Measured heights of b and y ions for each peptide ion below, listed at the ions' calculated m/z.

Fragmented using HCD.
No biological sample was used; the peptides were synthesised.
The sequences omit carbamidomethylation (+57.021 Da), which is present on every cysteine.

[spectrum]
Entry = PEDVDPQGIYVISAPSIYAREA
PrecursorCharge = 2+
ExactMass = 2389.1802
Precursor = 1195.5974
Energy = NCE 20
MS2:
{227.1026, 3} = b_2|{342.1296, 6} = b_3|{441.1980, 14} = b_4|{446.2358, 7} = y_4|{556.2249, 100} = b_5
{609.2991, 23} = y_5|{722.3832, 3} = y_6|{781.3363, 12} = b_7|{838.3577, 6} = b_8|{906.4680, 69} = y_8
{917.9885, 50} = y_17^2|{951.4418, 36} = b_9|{975.5020, 4} = y_18^2|{977.5051, 22} = y_9|{1025.0363, 3} = y_19^2
{1064.5371, 54} = y_10|{1086.5522, 3} = b_20^2|{1114.5051, 13} = b_10|{1151.0735, 15} = b_21^2|{1177.6212, 43} = y_11
{1213.5735, 25} = b_11|{1276.6896, 16} = y_12|{1326.6576, 26} = b_12|{1413.6897, 10} = b_13|{1439.7529, 34} = y_13
{1484.7268, 26} = b_14|{1552.8369, 4} = y_14|{1609.8584, 12} = y_15|{1781.8956, 5} = b_17|{1834.9697, 50} = y_17
{1949.9967, 6} = y_18

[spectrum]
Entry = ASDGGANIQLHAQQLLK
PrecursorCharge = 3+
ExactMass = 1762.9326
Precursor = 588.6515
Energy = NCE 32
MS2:
{147.1128, 26} = y_1|{159.0764, 49} = b_2|{260.1969, 20} = y_2|{274.1034, 5} = b_3|{331.1248, 4} = b_4
{373.2809, 8} = y_3|{419.2507, 9} = y_7^2|{501.3395, 7} = y_4|{539.8220, 10} = y_9^2|{596.3641, 26} = y_10^2
{629.3981, 11} = y_5|{632.3074, 3} = b_13^2|{653.3855, 43} = y_11^2|{688.9041, 27} = y_12^2|{700.4352, 30} = y_6
{717.4148, 46} = y_13^2|{745.9255, 100} = y_14^2|{803.4390, 69} = y_15^2|{837.4941, 56} = y_7|{846.9550, 24} = y_16^2
{950.5782, 34} = y_8|{1078.6367, 35} = y_9|{1191.7208, 9} = y_10|{1305.7638, 4} = y_11

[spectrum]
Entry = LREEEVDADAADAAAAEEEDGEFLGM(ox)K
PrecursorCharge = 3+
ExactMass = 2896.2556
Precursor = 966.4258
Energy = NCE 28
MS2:
{147.1128, 11} = y_1|{270.1924, 3} = b_2|{294.1482, 12} = y_2|{351.1697, 85} = y_3|{399.2350, 2} = b_3
{436.2114, 6} = b_7^2|{464.2537, 32} = y_4|{471.7300, 6} = b_8^2|{528.2776, 5} = b_4|{529.2435, 34} = b_9^2
{564.7620, 44} = b_10^2|{585.7528, 2} = y_10^2|{600.2806, 28} = b_11^2|{611.3221, 31} = y_5|{650.2741, 3} = y_11^2
{657.3203, 14} = b_5|{657.7941, 100} = b_12^2|{685.7927, 4} = y_12^2|{693.3126, 64} = b_13^2|{721.3112, 4} = y_13^2
{728.8312, 41} = b_14^2|{740.3647, 7} = y_6|{756.3887, 25} = b_6|{756.8298, 3} = y_14^2|{764.3497, 19} = b_15^2
{792.3483, 2} = y_15^2|{797.3862, 33} = y_7|{799.8683, 5} = b_16^2|{871.4156, 21} = b_7|{912.4131, 30} = y_8
{942.4527, 18} = b_8|{1041.4557, 29} = y_9|{1057.4796, 28} = b_9|{1128.5167, 17} = b_10|{1170.4983, 34} = y_10
{1199.5538, 16} = b_11|{1299.5409, 35} = y_11|{1314.5808, 18} = b_12|{1370.5780, 34} = y_12|{1385.6179, 14} = b_13
{1441.6151, 23} = y_13|{1456.6550, 19} = b_14|{1512.6522, 8} = y_14|{1527.6921, 13} = b_15|{1598.7292, 5} = b_16

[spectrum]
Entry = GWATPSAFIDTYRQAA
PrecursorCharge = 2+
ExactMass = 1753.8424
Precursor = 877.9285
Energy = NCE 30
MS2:
{244.1080, 58} = b_2|{315.1452, 35} = b_3|{416.1928, 19} = b_4|{670.3357, 16} = y_12^2|{709.3628, 16} = y_6
{824.3897, 27} = y_7|{937.4738, 21} = y_8|{1084.5422, 21} = y_9|{1155.5793, 20} = y_10|{1242.6113, 15} = y_11
{1339.6641, 100} = y_12

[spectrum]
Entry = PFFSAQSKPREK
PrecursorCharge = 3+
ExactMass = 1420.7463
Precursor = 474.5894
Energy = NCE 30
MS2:
{147.1128, 10} = y_1|{245.1284, 21} = b_2|{436.7511, 3} = y_7^2|{472.2696, 6} = y_8^2|{515.7856, 19} = y_9^2
{529.3093, 23} = y_4|{550.2660, 4} = b_5|{589.3198, 100} = y_10^2|{662.8541, 74} = y_11^2|{744.4363, 8} = y_6
{872.4948, 3} = y_7|{1030.5640, 2} = y_9

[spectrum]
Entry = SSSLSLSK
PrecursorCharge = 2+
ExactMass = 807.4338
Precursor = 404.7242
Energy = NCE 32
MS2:
{147.1128, 37} = y_1|{175.0713, 54} = b_2|{234.1448, 84} = y_2|{262.1034, 3} = b_3|{274.1761, 2} = y_5^2
{347.2289, 28} = y_3|{375.1874, 6} = b_4|{434.2609, 94} = y_4|{634.3770, 100} = y_6|{721.4091, 25} = y_7

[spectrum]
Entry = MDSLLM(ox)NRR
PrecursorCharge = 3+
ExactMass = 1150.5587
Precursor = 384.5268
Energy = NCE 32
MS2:
{166.1137, 1} = y_2^2|{175.1190, 100} = y_1|{223.1351, 10} = y_3^2|{247.0747, 24} = b_2|{296.6528, 2} = y_4^2
{331.2201, 3} = y_2|{334.1067, 3} = b_3|{353.1949, 18} = y_5^2|{409.7369, 11} = y_6^2|{445.2630, 32} = y_3
{453.2529, 58} = y_7^2|{510.7664, 50} = y_8^2|{560.2748, 4} = b_5|{592.2984, 2} = y_4|{705.3824, 2} = y_5

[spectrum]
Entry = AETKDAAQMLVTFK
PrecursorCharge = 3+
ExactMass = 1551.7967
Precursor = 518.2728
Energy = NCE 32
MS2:
{147.1128, 49} = y_1|{201.0870, 69} = b_2|{247.6523, 1} = y_4^2|{294.1812, 60} = y_2|{302.1347, 4} = b_3
{304.1943, 4} = y_5^2|{308.6505, 4} = b_6^2|{344.1690, 7} = b_7^2|{369.7146, 3} = y_6^2|{395.2289, 99} = y_3
{408.1983, 10} = b_8^2|{430.2296, 2} = b_4|{473.7186, 4} = b_9^2|{494.2973, 100} = y_4|{545.2566, 16} = b_5
{607.3813, 100} = y_5|{616.2937, 41} = b_6|{626.3419, 10} = y_11^2|{676.8658, 24} = y_12^2|{687.3308, 47} = b_7
{738.4219, 99} = y_6|{741.3871, 4} = y_13^2|{815.3893, 47} = b_8|{866.4804, 17} = y_7|{937.5176, 9} = y_8
{946.4299, 15} = b_9|{1008.5547, 7} = y_9|{1059.5139, 3} = b_10|{1123.5817, 21} = y_10

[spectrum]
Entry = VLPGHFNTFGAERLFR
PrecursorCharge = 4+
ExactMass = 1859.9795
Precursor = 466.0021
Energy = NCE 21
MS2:
{213.1598, 8} = b_2|{424.7405, 1} = y_7^2|{498.2747, 1} = y_8^2|{498.9249, 5} = y_12^3|{517.9320, 2} = y_13^3
{548.7985, 1} = y_9^2|{550.2830, 100} = y_14^3|{587.9777, 4} = y_15^3|{605.8200, 2} = y_10^2|{679.3542, 3} = y_11^2
{747.8837, 1} = y_12^2|{776.3944, 1} = y_13^2

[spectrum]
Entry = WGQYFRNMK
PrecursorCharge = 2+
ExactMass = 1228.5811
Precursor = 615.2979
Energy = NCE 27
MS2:
{147.1128, 43} = y_1|{244.1080, 23} = b_2|{278.1533, 12} = y_2|{372.1666, 44} = b_3|{392.1962, 8} = y_3
{493.7475, 62} = y_7^2|{522.2582, 100} = y_8^2|{535.2300, 7} = b_4|{542.2451, 5} = b_8^2|{548.2973, 19} = y_4
{695.3657, 54} = y_5|{838.3995, 10} = b_6|{858.4291, 94} = y_6|{952.4424, 17} = b_7|{986.4877, 45} = y_7
{1043.5092, 93} = y_8|{1083.4829, 41} = b_8